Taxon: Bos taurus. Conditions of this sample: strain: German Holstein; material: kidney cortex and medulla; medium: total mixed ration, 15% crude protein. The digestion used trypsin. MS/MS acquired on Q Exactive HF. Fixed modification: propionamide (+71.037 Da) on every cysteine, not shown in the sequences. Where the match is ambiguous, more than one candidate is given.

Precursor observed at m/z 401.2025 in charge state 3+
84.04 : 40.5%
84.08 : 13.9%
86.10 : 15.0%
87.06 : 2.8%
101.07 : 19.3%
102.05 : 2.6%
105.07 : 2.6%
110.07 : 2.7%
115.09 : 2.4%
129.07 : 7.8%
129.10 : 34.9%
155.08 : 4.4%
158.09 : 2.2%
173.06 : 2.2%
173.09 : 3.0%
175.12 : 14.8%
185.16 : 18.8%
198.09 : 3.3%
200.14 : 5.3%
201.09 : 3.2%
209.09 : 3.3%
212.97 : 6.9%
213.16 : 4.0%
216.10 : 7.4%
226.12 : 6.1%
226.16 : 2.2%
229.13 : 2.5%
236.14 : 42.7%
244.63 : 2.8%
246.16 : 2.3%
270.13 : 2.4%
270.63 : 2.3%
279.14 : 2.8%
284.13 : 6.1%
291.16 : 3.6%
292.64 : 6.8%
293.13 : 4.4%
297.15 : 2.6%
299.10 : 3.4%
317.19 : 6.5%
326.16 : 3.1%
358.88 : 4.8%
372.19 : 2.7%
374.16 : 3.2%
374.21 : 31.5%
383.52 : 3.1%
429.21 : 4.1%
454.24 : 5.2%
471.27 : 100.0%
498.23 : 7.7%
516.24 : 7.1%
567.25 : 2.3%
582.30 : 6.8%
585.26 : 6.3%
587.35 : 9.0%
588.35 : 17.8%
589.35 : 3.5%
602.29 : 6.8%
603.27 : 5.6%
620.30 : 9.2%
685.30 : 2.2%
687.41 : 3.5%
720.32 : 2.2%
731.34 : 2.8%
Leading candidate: AKGN[Deamidated]GSSQPGAAR
Estimated confidence: high, 95%
Next best: n/a
Modifications: deamidation on N4
Theoretical neutral mass: 1200.5847 Da
Precursor mass error: +0.8 ppm
Intensity explained: 64%
Backbone bonds with an ion: 10 of 12
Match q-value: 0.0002
Precursor neutral mass: 1200.586 Da
Ions assigned: y1 +R (175.12), y2 +A (246.16), y3 +A (317.19), y4 +G (374.21), y5 +P (471.27), y5(2+) (236.14), b2 +AK (200.14), b4 +GN[Deamidated] (372.19), b5 +G (429.21), b6 +S (516.24), b7 +S (603.27), b8 +Q (731.34), y1-NH3 (158.09), y2-NH3 (229.13), y5-NH3 (454.24), y6-NH3 (582.30), b6-H2O (498.23), b7-H2O (585.26), b7-H2O(2+) (293.13), int GA (129.07), int PG (155.08), int GN[Deamidated] (173.06), int SQ-H2O (198.09), int SQ (216.10), int QP (226.12), int PGAA (297.15), imm Q-NH3 (84.04), imm K-NH3 (84.08), imm Q (101.07)